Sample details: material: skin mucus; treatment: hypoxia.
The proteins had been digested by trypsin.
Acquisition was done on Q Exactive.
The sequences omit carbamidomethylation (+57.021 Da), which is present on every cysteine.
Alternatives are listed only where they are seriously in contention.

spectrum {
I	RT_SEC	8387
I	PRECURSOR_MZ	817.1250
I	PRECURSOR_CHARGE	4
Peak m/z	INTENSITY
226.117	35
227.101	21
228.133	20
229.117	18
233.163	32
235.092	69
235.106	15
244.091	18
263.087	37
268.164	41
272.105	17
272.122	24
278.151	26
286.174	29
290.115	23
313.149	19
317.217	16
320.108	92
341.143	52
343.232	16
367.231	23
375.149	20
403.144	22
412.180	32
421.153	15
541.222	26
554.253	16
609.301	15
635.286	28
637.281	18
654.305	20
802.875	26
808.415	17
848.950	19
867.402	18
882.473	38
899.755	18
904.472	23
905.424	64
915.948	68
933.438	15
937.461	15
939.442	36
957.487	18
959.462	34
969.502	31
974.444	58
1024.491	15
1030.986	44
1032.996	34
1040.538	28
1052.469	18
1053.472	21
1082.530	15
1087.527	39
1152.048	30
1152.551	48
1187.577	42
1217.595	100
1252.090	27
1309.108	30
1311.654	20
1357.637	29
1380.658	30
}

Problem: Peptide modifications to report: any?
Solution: No, there is none to report.

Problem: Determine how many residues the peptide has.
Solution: Length: 28 residues.

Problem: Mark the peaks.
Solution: 278.151 = y2 +MK, 635.286 = y5 +PME, 904.472 = y7 +RI, 1217.595 = y10 +PTD, 609.301 = y10²⁺, 1380.658 = y11 +Y, 802.875 = y13²⁺ +SH, 867.402 = y14²⁺ +E, 974.444 = y16²⁺ +DV, 1030.986 = y17²⁺ +I, 1087.527 = y18²⁺ +L, 1152.048 = y19²⁺ +E, 1187.577 = y20²⁺ +A, 1252.090 = y21²⁺ +E, 1309.108 = y22²⁺ +N, 1357.637 = y23²⁺ +P, 905.424 = y23³⁺, 263.087 = b2 +MM, 320.108 = b3 +G, 235.092 = a2, 229.117 = internal-ID, 244.091 = internal-NE, 272.105 = internal-GMT-H2O, 290.115 = internal-GMT, 313.149 = internal-TPN, 341.143 = internal-PNE, 412.180 = internal-PNEA, 421.153 = internal-MGMT, 541.222 = internal-PNEAE, 654.305 = internal-PNEAEL, 1152.551 = y19²⁺+i

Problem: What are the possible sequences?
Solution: MMGMTPNEAELIDVESHYPTDRIPMEMK
Posterior probability: 0.98
Lower-ranked matches: none

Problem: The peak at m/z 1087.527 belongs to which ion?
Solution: m/z 1087.527 is labelled y18²⁺, which refers to the last 18 residues (LIDVESHYPTDRIPMEMK), charge 2+.

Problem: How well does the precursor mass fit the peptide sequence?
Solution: A theoretical m/z of 817.1231 puts the error at +2.3 ppm.

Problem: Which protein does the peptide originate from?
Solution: Rho guanine nucleotide exchange factor (GEF) 1 (arhgef1, A0A671WCT3), residues 209 to 236.

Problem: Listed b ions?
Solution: b2 and b3.